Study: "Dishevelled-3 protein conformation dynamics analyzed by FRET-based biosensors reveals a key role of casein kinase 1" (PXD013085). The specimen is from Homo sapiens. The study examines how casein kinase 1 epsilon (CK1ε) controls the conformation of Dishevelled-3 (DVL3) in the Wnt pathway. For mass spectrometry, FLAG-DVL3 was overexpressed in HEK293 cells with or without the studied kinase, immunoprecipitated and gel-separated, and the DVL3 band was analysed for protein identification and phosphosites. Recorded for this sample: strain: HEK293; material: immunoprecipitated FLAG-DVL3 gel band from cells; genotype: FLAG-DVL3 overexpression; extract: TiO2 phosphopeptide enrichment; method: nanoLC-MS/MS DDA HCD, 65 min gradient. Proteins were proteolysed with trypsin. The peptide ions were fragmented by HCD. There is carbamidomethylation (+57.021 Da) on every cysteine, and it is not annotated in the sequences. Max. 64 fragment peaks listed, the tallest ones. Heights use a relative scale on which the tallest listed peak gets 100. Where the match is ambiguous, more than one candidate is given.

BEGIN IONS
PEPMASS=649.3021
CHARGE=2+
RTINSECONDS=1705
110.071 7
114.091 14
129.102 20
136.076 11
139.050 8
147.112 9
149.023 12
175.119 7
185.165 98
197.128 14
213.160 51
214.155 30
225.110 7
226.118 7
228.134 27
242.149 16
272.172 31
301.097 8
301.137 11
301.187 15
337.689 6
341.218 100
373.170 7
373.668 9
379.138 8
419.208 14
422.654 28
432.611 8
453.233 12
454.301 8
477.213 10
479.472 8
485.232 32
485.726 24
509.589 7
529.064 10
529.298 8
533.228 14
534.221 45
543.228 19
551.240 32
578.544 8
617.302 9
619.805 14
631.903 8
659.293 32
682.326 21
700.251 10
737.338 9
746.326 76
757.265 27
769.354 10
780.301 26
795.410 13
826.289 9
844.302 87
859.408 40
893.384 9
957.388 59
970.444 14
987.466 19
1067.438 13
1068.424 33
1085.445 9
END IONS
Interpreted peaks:
175.12: y1 +R
272.17: y2 +P
419.21: y3 +M[Oxidation]
700.25: y5 +NS[Phospho]
757.27: y6 +G
379.14: y6 2+
844.30: y7 +S
422.65: y7 2+
957.39: y8 +I
1085.45: y9 +Q
543.23: y9 2+
213.16: b2 +IV
341.22: b3 +Q
454.30: b4 +I
659.29: y6-H3PO4
746.33: y7-H3PO4
780.30: y7-CH4SO
826.29: y7-H2O
373.67: y7-H3PO4 2+
859.41: y8-H3PO4
893.38: y8-CH4SO
987.47: y9-H3PO4
1067.44: y9-H2O
1068.42: y9-NH3
534.22: y9-H2O 2+
185.17: a2
617.30: prec-CH4SO 2+
214.16: int. QI-CO
228.13: int. VQ
242.15: int. QI
Interpretation: IVQISGNS[Phospho]M[Oxidation]PR
Estimated confidence: 99%
Mods: phosphorylation on S8 and oxidation on M9
Elemental formula: C50H89N16O20PS
Precursor error: -0.1 ppm
Explained intensity: 69%
Cleavages seen: 8 of 10
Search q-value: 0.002
Order not fixed by the main ion series: I1-V2, N7-S8